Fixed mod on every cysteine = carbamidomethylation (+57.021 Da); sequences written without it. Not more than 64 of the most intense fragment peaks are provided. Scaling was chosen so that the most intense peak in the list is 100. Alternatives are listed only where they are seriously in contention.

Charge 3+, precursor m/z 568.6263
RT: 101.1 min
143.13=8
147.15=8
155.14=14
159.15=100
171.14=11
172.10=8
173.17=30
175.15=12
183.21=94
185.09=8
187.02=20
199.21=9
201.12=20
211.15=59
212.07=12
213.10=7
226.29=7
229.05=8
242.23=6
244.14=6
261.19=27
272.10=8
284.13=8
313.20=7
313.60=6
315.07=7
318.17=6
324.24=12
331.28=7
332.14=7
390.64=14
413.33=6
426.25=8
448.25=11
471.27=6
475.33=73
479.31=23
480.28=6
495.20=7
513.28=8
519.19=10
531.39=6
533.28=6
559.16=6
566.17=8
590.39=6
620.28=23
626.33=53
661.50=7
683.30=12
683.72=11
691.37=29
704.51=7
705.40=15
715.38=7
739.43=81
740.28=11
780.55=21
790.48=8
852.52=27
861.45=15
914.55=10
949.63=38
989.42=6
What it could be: {"AEATASAIQAVATAICR": "almost certain"}
PTMs: only the fixed ones; Formula: C70H122N22O25S; Calculated mass: 1702.8672 Da; Error: -5.9 ppm; Share of listed intensity explained: 21%; Bond coverage: 11 of 16; Source protein: Band 7 domain-containing protein (AB1Y20_000736, A0AB34K7G4); Protein positions: 262-278; Species: Prymnesium parvum; Observed mass: 1702.857 Da
Explained peaks: 173.17 [a2], 175.15 [y1], 201.12 [b2], 244.14 [a3], 272.10 [b3], 318.17 [y2-NH3], 413.33 [b9-H2O 2+], 426.25 [b5-H2O], 448.25 [y3], 495.20 [y9 2+], 513.28 [b6-H2O], 519.19 [y4], 531.39 [b6], 620.28 [y5], 691.37 [y6], 715.38 [b8], 790.48 [y7], 861.45 [y8], 914.55 [b10], 989.42 [y9]

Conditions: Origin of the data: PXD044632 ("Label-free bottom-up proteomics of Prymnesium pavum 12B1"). The biological source of the sample is Prymnesium parvum. Sample conditions: strain: 12B1; material: lyophilized cell pellet; extract: tryptic peptides (urea/SDS lysate). The protease used was trypsin. Instrument = Orbitrap Fusion; fragmentation = HCD. Low-resolution MS/MS; allow 0.5 m/z on fragment masses.